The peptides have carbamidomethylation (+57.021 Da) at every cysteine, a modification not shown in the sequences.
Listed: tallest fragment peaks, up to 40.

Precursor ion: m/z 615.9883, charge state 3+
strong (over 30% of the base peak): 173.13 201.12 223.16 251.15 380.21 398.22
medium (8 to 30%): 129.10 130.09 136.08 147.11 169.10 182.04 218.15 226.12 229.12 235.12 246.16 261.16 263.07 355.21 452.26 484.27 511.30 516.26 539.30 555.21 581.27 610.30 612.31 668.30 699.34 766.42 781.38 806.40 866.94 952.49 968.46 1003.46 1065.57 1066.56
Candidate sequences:
1) ISGESGHLIADVQSPHAK (99%)
Modifications: none
Formula: C79H128N24O27
Share of listed intensity explained: 34%
Protein's organism: Caenorhabditis elegans
Measured neutral mass: 1844.943 Da
Order taken from the database: G3-H7, A10-D11, V12-Q13
Fragment annotation:
129.10  y1-H2O
130.09  y1-NH3
147.11  y1
173.13  a2
201.12  b2
218.15  y2
355.21  y3
452.26  y4
539.30  y5
668.30  b7
766.42  y7
781.38  b8
866.94  y17^2
952.49  y9
1065.57  y10

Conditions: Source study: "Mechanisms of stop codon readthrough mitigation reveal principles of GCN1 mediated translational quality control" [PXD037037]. Species listed for the study: Caenorhabditis elegans and Homo sapiens. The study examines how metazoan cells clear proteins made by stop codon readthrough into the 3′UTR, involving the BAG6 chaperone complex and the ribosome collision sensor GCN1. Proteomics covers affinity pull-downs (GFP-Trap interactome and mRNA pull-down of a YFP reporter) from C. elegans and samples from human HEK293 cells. Peptides were generated by digestion with trypsin. The instrument was Q Exactive HF, and the fragmentation method was HCD.